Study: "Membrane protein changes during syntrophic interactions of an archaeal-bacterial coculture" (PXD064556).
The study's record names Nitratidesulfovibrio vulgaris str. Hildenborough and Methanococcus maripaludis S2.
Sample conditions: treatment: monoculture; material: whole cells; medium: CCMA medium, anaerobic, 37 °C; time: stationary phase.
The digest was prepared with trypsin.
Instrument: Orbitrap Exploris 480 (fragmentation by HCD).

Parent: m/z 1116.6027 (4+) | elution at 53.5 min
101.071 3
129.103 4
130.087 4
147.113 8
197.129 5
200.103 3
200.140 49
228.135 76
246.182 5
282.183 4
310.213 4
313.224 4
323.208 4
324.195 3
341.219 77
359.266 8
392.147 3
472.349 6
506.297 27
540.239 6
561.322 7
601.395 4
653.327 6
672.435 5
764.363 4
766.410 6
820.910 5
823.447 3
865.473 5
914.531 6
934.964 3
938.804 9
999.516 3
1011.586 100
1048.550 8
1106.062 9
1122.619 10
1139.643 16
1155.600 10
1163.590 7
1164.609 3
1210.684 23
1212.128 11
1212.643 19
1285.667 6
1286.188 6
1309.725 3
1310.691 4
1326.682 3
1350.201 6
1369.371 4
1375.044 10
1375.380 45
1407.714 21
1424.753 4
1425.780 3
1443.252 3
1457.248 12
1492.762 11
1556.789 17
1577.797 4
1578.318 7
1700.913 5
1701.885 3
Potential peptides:
  NLIPVLGDANRPQDYSNIVEKVDVIFEDVAQPNQAEILVK: 90%
Mods: none | Chemical formula: C199H320N52O64 | Error: +9.7 ppm | Intensity explained: 70% | Backbone bonds with an ion: 13 of 39 | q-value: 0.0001 | Source protein: Fibrillarin-like rRNA/tRNA 2'-O-methyltransferase (flpA, Q6LZM7) | Protein positions: 123-162 | Measured neutral mass: 4462.382 Da | Order not fixed by the main ion series: N1-L2, P4-D28, N33-Q34
Fragment matches: {"y_1": 147.113, "y_2": 246.182, "y_3": 359.266, "y_4": 472.349, "y_5": 601.395, "y_6": 672.435, "y_8": 914.531, "y_9": 1011.586, "y_9^2": 506.297, "y_10": 1139.643, "y_11": 1210.684, "y_37^3": 1375.044, "b_2": 228.135, "b_3": 341.219, "b_28^2": 1577.797, "y_1-H2O": 129.103, "y_1-NH3": 130.087, "y_10-NH3": 1122.619, "y_10-H2O^2": 561.322, "b_3-H2O": 323.208, "b_3-NH3": 324.195, "a_2": 200.140, "a_3": 313.224, "int PV": 197.129, "int AQ": 200.103, "int IPV": 310.213, "int FED": 392.147, "int PNQAE": 540.239, "int PNQAEI": 653.327, "Imm-Q": 101.071, "y_37^3 iso1": 1375.380}